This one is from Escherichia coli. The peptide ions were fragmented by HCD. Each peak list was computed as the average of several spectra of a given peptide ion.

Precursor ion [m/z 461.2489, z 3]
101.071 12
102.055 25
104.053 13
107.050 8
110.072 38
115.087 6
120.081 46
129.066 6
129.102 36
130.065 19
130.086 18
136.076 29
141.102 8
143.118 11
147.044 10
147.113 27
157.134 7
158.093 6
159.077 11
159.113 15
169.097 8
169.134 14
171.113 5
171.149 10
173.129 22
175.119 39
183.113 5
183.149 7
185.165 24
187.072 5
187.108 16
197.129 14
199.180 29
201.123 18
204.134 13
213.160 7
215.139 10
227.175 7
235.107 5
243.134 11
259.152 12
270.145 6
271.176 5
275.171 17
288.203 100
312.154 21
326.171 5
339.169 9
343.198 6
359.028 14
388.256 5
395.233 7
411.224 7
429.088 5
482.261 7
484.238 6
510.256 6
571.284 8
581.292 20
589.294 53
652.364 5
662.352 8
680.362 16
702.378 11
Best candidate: APTPVDVIEGDIR
Probability correct: 99%
Modified residues: none
Theoretical neutral mass: 1380.7249 Da
Peak labels: imm E at 102.055, a2 at 141.102, y1-NH3 at 158.093, b2 at 169.097, y1 at 175.119, b3 at 270.145, y2-NH3 at 271.176, y2 at 288.203, int PVD at 312.154, int PTPV at 395.233, int PVDV at 411.224, int PTPVD at 510.256, y5-H2O at 571.284, b6 at 581.292, y5 at 589.294, a7 at 652.364, b7-H2O at 662.352, b7 at 680.362, y6 at 702.378